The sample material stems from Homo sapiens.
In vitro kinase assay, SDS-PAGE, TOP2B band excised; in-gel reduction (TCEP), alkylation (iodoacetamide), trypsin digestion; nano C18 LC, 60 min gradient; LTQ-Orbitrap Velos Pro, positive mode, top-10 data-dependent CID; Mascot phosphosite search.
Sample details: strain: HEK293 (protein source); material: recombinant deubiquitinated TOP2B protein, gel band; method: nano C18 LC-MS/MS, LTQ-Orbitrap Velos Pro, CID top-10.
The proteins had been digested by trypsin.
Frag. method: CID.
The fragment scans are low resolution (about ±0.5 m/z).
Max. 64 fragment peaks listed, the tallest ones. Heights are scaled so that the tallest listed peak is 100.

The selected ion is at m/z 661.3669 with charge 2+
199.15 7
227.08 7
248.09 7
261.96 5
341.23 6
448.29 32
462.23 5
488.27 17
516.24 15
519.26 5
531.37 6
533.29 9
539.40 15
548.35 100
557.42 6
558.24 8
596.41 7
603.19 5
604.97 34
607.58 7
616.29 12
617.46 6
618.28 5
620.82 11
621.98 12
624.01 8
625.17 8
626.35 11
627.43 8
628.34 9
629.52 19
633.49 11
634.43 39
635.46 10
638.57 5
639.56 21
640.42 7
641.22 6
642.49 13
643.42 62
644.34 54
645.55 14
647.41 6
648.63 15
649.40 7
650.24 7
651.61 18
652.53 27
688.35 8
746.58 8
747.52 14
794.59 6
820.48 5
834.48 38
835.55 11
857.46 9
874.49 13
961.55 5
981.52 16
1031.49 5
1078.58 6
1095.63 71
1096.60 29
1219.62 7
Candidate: ILNM[Oxidation]SLWSLTK
Confidence in the match: confident, 99%
Mods: oxidation on M4
Elemental formula: C60H100N14O17S
Calculated mass: 1320.7112 Da
Precursor mass error: +6.1 ppm
Backbone bonds with an ion: 9 of 10
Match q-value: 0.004
Protein match: DNA topoisomerase 2-beta (TOP2B, Q02880)
Protein positions: 1146-1156
Organism: Homo sapiens
Measured neutral mass: 1320.719 Da
Termini: one end was not made by the enzyme
Residues whose order the peaks leave open: T10-K11
Identified fragments:
199.15 7 a2
227.08 7 b2
248.09 7 y2
261.96 5 none
341.23 6 b3
448.29 32 y4
462.23 5 none
488.27 17 b4
516.24 15 none
519.26 5 none
531.37 6 none
533.29 9 none
539.40 15 y9-H2O++
548.35 100 y9++
557.42 6 b5-H2O
558.24 8 b5-NH3
596.41 7 none
603.19 5 none
604.97 34 y10++
607.58 7 none
616.29 12 y5-H2O
617.46 6 y5-H2O isotope
618.28 5 none
620.82 11 none
621.98 12 none
624.01 8 none
625.17 8 none
626.35 11 none
627.43 8 none
628.34 9 none
629.52 19 none
633.49 11 none
634.43 39 y5
635.46 10 y5 isotope
638.57 5 none
639.56 21 none
640.42 7 none
641.22 6 none
642.49 13 none
643.42 62 none
644.34 54 none
645.55 14 none
647.41 6 none
648.63 15 none
649.40 7 none
650.24 7 none
651.61 18 none
652.53 27 p-H2O++
688.35 8 b6
746.58 8 none
747.52 14 y6
794.59 6 none
820.48 5 none
834.48 38 y7
835.55 11 y7 isotope
857.46 9 b7-NH3
874.49 13 b7
961.55 5 b8
981.52 16 y8
1031.49 5 none
1078.58 6 y9-NH3
1095.63 71 y9
1096.60 29 y9 isotope
1219.62 7 none